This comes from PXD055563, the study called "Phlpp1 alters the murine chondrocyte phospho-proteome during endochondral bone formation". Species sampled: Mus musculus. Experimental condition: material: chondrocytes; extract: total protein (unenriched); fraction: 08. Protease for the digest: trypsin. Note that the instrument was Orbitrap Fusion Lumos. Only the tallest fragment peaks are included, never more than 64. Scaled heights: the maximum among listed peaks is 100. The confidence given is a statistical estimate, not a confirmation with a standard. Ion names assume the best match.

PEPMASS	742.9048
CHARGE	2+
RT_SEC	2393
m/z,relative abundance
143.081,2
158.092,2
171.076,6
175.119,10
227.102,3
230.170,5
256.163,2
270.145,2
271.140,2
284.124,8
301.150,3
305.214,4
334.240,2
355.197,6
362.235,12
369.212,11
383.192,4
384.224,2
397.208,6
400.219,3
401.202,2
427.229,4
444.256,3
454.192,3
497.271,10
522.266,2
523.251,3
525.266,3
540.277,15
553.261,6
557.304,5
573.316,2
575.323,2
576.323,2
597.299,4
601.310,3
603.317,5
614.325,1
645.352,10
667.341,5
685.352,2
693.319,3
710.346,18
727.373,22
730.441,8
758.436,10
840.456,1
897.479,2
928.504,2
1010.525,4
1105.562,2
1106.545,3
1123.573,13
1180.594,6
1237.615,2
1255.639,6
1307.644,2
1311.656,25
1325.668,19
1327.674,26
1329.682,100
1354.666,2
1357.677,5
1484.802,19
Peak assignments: y1 +R = 175.119 | y4 +P[Oxidation]GV = 444.256 | y5 +P[Oxidation] = 557.304 | y6 +G = 614.325 | y7 +P[Oxidation] = 727.373 | y8 +I = 840.456 | y9 +G = 897.479 | y10 +P[Oxidation] = 1010.525 | y11 +P[Oxidation] = 1123.573 | b1 +[TMTpro]-G = 362.235 | b4 +P[Oxidation]P[Oxidation]G = 645.352 | b5 +I = 758.436 | b7 +P[Oxidation]G = 928.504 | y1-NH3 = 158.092 | y4-NH3 = 427.229 | y5-NH3 = 540.277 | y6-NH3 = 597.299 | y7-NH3 = 710.346 | y11-NH3 = 1106.545 | a1 = 334.240 | a5 = 730.441 | precursor = 1484.802 | int. P[Oxidation]GV = 270.145 | int. P[Oxidation]P[Oxidation]G = 284.124 | int. P[Oxidation]P[Oxidation]GV = 383.192 | int. P[Oxidation]P[Oxidation]GI = 397.208 | int. P[Oxidation]GP[Oxidation]P[Oxidation]G = 454.192 | int. P[Oxidation]GP[Oxidation]P[Oxidation]GV = 553.261 | cleaved tag = 305.214
Candidate: [TMTpro]-GP[Oxidation]P[Oxidation]GIP[Oxidation]GP[Oxidation]P[Oxidation]GVR
Reliability: likely
Runners-up: nothing close
Observed mass: 1483.795 Da